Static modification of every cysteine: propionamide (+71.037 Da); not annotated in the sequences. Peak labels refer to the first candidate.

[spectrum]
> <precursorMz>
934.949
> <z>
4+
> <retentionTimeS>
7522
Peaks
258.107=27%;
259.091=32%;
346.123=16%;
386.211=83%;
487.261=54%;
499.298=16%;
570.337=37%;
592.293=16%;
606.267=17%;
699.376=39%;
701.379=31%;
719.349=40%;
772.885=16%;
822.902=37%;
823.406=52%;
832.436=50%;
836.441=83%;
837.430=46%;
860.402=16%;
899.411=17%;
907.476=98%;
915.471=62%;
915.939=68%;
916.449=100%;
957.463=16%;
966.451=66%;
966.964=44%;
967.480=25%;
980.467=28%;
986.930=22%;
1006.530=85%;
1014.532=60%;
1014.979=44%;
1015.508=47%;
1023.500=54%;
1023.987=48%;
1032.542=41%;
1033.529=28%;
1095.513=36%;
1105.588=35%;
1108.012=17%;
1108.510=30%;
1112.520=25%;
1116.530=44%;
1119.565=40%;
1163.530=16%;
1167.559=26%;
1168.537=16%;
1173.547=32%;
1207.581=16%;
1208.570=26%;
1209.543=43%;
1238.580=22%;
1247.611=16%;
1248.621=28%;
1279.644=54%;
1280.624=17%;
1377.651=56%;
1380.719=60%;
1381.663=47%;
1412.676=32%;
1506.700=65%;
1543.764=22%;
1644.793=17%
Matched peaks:
int. EE 259.091
int. SEE 346.123
y3 386.211
y4 499.298
y5 570.337
b5 606.267
y6 699.376
b6 719.349
y14^2+ 822.902
y14^2+ iso1 823.406
b7 832.436
y7 836.441
y8 907.476
b8-H2O 915.471
y17-NH3^2+ 957.463
y9 1006.530
b9-H2O 1014.532
b9 1032.542
b10 1119.565
b11 1248.621
y11 1279.644
b12 1377.651
y12 1380.719
b13 1506.700
y13 1543.764
y14 1644.793
Ranked matches:
1. YFAHSILTVSEEEWNTGQTYTCVVAHEALPNR | 99%
Theoretical neutral mass: 3735.7628 Da
Bond coverage: 19 of 31
Neutral mass: 3735.767 Da

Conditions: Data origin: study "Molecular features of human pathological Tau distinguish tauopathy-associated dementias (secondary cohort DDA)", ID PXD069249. Organism(s): Homo sapiens. Sample details: material: brain tissue, Brodmann area 39; extract: sarkosyl-insoluble fraction; clinical group: corticobasal degeneration. The peptides come from proteins digested with trypsin. These are HCD spectra acquired on Q Exactive HF.